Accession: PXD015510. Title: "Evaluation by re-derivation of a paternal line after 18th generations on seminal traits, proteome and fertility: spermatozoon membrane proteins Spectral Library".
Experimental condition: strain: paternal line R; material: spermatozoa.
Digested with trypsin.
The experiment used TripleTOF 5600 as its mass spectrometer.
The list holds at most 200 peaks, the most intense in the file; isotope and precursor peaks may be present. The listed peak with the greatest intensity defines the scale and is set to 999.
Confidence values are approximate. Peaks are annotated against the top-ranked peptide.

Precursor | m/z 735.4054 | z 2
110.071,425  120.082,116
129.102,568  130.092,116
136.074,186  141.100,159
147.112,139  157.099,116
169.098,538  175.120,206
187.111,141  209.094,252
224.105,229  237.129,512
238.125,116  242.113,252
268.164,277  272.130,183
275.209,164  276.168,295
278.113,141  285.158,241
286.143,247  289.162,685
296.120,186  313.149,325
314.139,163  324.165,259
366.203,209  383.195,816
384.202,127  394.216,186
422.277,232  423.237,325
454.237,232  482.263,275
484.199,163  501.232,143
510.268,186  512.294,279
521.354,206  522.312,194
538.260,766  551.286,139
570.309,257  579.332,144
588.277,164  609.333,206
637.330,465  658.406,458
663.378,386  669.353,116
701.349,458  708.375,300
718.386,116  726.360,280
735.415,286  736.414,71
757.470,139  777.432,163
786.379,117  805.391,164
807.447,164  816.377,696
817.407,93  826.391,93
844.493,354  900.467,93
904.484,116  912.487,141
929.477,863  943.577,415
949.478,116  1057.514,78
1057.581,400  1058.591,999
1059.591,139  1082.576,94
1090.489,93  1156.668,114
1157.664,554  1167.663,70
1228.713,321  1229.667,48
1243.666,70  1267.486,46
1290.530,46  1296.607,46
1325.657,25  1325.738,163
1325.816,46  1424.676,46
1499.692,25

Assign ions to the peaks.
147.11 y1 +K | 275.21 y2 +K | 422.28 y3 +F | 521.35 y4 +V | 658.41 y5 +H | 757.47 y6 +V | 844.49 y7 +S | 943.58 y8 +V | 1058.59 y9 +D | 1157.66 y10 +V | 579.33 y10++ | 1228.71 y11 +A | 1325.74 y12 +P | 663.38 y12++ | 242.11 b3 +GSP | 313.15 b4 +A | 949.48 b10 | 129.10 y1-H2O | 224.11 b3-H2O | 394.22 b5-H2O | 268.16 internal-PAV | 324.17 internal-SVH | 384.20 internal-HVF | 423.24 internal-VSVH | 482.26 internal-PAVDV | 512.29 internal-HVFK | 110.07 Imm-H | 120.08 Imm-F | 1059.59 y9 isotope

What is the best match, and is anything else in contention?
GSPAVDVSVHVFKK
Probability correct: 99%

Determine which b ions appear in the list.
b3, b4 and b10.

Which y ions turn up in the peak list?
y1, y2, y3, y4, y5, y6, y7, y8, y9, y10, y11 and y12.

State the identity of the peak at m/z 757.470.
Assignment for m/z 757.470: y6, i.e. the last 6 residues (VHVFKK), charge 1+.

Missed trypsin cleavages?
Cleavage did not occur after K13; the total is 1.